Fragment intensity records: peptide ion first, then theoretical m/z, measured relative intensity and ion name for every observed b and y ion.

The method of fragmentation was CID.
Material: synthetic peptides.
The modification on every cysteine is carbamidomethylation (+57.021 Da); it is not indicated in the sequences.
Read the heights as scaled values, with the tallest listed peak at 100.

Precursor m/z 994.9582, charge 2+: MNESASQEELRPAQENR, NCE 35
    289.162 = 10 y2
    375.133 = 3 b3
    418.204 = 3 y3
    492.273 = 10 y8^2
    533.202 = 1 b5
    546.263 = 4 y4
    556.794 = 7 y9^2
    617.300 = 4 y5
    620.234 = 1 b6
    621.315 = 3 y10^2
    638.285 = 1 b11^2
    685.345 = 4 y11^2
    714.353 = 93 y6
    722.330 = 1 b13^2
    728.861 = 13 y12^2
    748.293 = 2 b7
    764.379 = 12 y13^2
    807.895 = 100 y14^2
    870.454 = 4 y7
    872.416 = 8 y15^2
    877.336 = 4 b8
    929.438 = 5 y16^2
    983.538 = 28 y8
    1006.378 = 3 b9
    1112.581 = 12 y9
    1119.462 = 2 b10
    1241.623 = 4 y10
    1275.563 = 56 b11
    1443.653 = 6 b13
    1571.712 = 5 b14
    1700.754 = 33 b15
    1814.797 = 11 b16

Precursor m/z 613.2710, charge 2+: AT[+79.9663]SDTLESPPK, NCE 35
    244.166 = 15 y2
    253.058 = 5 b2
    279.150 = 1 y5^2
    335.692 = 1 y6^2
    340.090 = 7 b3
    341.218 = 65 y3
    386.216 = 3 y7^2
    428.250 = 86 y4
    443.729 = 3 y8^2
    455.117 = 9 b4
    487.245 = 10 y9^2
    556.165 = 100 b5
    557.293 = 34 y5
    577.753 = 25 y10^2
    669.249 = 4 b6
    670.377 = 21 y6
    771.425 = 21 y7
    798.292 = 21 b7
    885.324 = 19 b8
    886.452 = 17 y8
    973.484 = 27 y9
    982.377 = 4 b9
    1079.429 = 4 b10

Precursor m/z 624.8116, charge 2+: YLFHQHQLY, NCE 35
    277.155 = 5 b2
    295.165 = 5 y2
    413.703 = 3 b6^2
    423.224 = 2 y3
    424.223 = 1 b3
    477.733 = 66 b7^2
    486.738 = 11 y7^2
    534.275 = 100 b8^2
    543.280 = 6 y8^2
    560.283 = 4 y4
    561.282 = 6 b4
    688.341 = 3 y5
    689.341 = 4 b5
    825.400 = 7 y6
    826.399 = 16 b6
    954.458 = 11 b7
    972.469 = 8 y7

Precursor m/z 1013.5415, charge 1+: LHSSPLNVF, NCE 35
    425.214 = 4 b4
    589.334 = 29 y5
    635.351 = 2 b6
    676.366 = 10 y6
    749.394 = 11 b7
    763.398 = 4 y7
    848.462 = 100 b8
    900.457 = 5 y8

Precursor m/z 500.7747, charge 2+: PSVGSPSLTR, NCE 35
    175.119 = 4 y1
    185.092 = 20 b2
    276.167 = 3 y2
    284.160 = 10 b3
    287.171 = 2 y5^2
    341.182 = 8 b4
    359.198 = 1 y7^2
    389.251 = 3 y3
    408.732 = 4 y8^2
    428.214 = 20 b5
    452.248 = 3 y9^2
    476.283 = 3 y4
    573.336 = 65 y5
    612.299 = 2 b7
    660.367 = 27 y6
    717.389 = 100 y7
    725.383 = 1 b8
    816.457 = 66 y8
    826.430 = 3 b9
    903.489 = 28 y9

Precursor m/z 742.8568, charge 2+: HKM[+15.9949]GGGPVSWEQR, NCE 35
    266.161 = 29 b2
    303.178 = 33 y2
    432.220 = 5 y3
    610.280 = 5 y11^2
    618.299 = 10 y4
    674.327 = 81 y12^2
    705.331 = 43 y5
    780.382 = 14 b8
    867.414 = 5 b9
    901.453 = 19 y7
    958.474 = 14 y8
    1015.496 = 10 y9
    1053.493 = 10 b10
    1072.517 = 67 y10
    1182.536 = 24 b11
    1219.552 = 100 y11
    1310.595 = 5 b12

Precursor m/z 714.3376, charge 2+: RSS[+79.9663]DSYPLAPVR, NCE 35
    244.140 = 9 b2
    274.187 = 1 y2
    371.240 = 39 y3
    411.139 = 4 b3
    442.277 = 25 y4
    526.166 = 48 b4
    529.221 = 2 b9^2
    555.361 = 3 y5
    592.771 = 2 y10^2
    613.198 = 10 b5
    627.282 = 3 b11^2
    636.287 = 3 y11^2
    652.414 = 100 y6
    776.261 = 11 b6
    815.477 = 21 y7
    873.314 = 1 b7
    902.509 = 82 y8
    986.398 = 17 b8
    1017.536 = 32 y9
    1057.435 = 39 b9
    1184.535 = 14 y10
    1253.556 = 8 b11
    1271.567 = 3 y11

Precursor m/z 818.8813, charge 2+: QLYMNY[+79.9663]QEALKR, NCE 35
    303.214 = 16 y2
    405.213 = 5 b3
    416.298 = 16 y3
    487.335 = 30 y4
    494.237 = 1 y7^2
    536.254 = 1 b4
    551.258 = 22 y8^2
    616.378 = 8 y5
    616.778 = 72 y9^2
    650.297 = 2 b5
    698.310 = 100 y10^2
    744.436 = 21 y6
    754.852 = 9 y11^2
    987.466 = 18 y7
    1101.509 = 23 y8
    1150.427 = 1 b8
    1221.465 = 2 b9
    1232.549 = 18 y9
    1334.549 = 2 b10
    1395.613 = 5 y10
    1462.644 = 2 b11

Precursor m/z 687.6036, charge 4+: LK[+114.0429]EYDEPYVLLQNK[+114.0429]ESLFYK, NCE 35
    356.229 = 2 b2
    382.185 = 2 b5^2
    424.219 = 1 y9^3
    446.706 = 5 b6^2
    457.245 = 2 y3
    485.272 = 1 b3
    495.232 = 4 b7^2
    514.774 = 2 y7^2
    532.631 = 4 y12^3
    570.329 = 1 y4
    571.796 = 4 y8^2
    576.764 = 5 b8^2
    619.337 = 100 y14^3
    626.298 = 12 b9^2
    635.825 = 5 y9^2
    648.335 = 2 b4
    654.670 = 8 b14^3
    657.361 = 5 y5
    662.351 = 1 y15^3
    692.367 = 2 y10^2
    739.382 = 3 b11^2
    748.909 = 16 y11^2
    763.362 = 5 b5
    764.390 = 2 b17^3
    786.403 = 5 y6
    798.443 = 15 y12^2
    803.412 = 2 b12^2
    860.433 = 1 b13^2
    879.975 = 7 y13^2
    892.405 = 23 b6
    928.501 = 13 y14^2
    1152.521 = 2 b8

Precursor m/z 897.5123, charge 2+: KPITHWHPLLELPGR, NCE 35
    329.193 = 11 y3
    339.239 = 3 b3
    440.287 = 4 b4
    442.277 = 41 y4
    450.746 = 4 b7^2
    571.320 = 8 y5
    577.346 = 14 b5
    609.343 = 3 y10^2
    676.877 = 3 b11^2
    677.873 = 5 y11^2
    684.404 = 8 y6
    728.396 = 29 y12^2
    763.425 = 36 b6
    781.946 = 1 b13^2
    784.938 = 12 y13^2
    797.488 = 7 y7
    833.465 = 51 y14^2
    900.484 = 1 b7
    997.537 = 1 b8
    1031.600 = 100 y9
    1110.621 = 4 b9
    1217.679 = 63 y10
    1223.705 = 10 b10
    1352.747 = 34 b11
    1354.738 = 33 y11
    1455.786 = 32 y12
    1465.831 = 25 b12
    1568.870 = 5 y13
    1619.906 = 3 b14

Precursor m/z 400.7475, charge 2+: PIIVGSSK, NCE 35
    211.144 = 31 b2
    324.228 = 12 b3
    378.198 = 11 y4
    423.297 = 4 b4
    477.267 = 24 y5
    590.351 = 100 y6
    703.435 = 10 y7

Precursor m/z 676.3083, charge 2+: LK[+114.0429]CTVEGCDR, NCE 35
    290.146 = 2 y2
    356.229 = 15 b2
    450.177 = 4 y3
    498.697 = 1 y8^2
    507.198 = 36 y4
    516.260 = 15 b3
    617.308 = 5 b4
    619.766 = 41 y9^2
    636.241 = 41 y5
    716.376 = 18 b5
    735.309 = 14 y6
    836.357 = 24 y7
    845.419 = 17 b6
    902.440 = 2 b7
    996.387 = 100 y8
    1062.471 = 2 b8
    1177.498 = 5 b9

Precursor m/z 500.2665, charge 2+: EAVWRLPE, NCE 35
    201.087 = 8 b2
    245.113 = 100 y2
    300.155 = 10 b3
    350.692 = 12 y5^2
    358.197 = 22 y3
    400.227 = 40 y6^2
    426.740 = 12 b7^2
    435.745 = 4 y7^2
    486.235 = 7 b4
    514.298 = 69 y4
    642.336 = 4 b5
    700.378 = 64 y5
    755.420 = 19 b6
    799.446 = 13 y6